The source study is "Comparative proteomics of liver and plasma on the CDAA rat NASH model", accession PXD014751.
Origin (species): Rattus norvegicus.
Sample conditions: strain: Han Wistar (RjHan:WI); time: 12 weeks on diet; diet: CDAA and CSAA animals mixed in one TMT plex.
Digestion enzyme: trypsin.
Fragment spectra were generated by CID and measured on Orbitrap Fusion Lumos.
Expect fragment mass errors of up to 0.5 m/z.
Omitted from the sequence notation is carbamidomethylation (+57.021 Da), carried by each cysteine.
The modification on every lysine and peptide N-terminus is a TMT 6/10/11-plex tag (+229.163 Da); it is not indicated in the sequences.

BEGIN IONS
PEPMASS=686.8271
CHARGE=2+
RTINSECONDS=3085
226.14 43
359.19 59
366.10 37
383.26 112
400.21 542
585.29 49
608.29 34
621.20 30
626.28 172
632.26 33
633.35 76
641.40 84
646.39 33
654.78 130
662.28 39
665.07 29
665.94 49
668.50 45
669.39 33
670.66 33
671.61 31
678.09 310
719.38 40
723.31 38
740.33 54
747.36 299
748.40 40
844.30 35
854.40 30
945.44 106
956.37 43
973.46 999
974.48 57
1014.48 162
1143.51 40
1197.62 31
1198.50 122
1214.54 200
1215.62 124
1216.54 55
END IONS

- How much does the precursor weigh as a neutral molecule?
  The calculation (m/z − 1.00728) × 2 returns 1371.640 Da.

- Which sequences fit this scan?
  1. ECNNPEPQR (very high)

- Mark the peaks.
  b1 at 359.19 | y3-NH3 at 383.26 | y3 at 400.21 | y5-H2O at 608.29 | y5 at 626.28 | b3 at 633.35 | prec-H2O 2+ at 678.09 | a4 at 719.38 | y6-NH3 at 723.31 | y6 at 740.33 | b4 at 747.36 | b4 M+1 at 748.40 | b5 at 844.30 | y7 at 854.40 | a6 at 945.44 | b6-NH3 at 956.37 | b6 at 973.46 | b6 M+1 at 974.48 | y8 at 1014.48 | b8 at 1198.50

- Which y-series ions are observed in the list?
  y3, y5, y6, y7 and y8.

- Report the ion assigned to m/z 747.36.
  That peak, m/z 747.36, is b4: the first 4 residues (ECNN), charge 1+.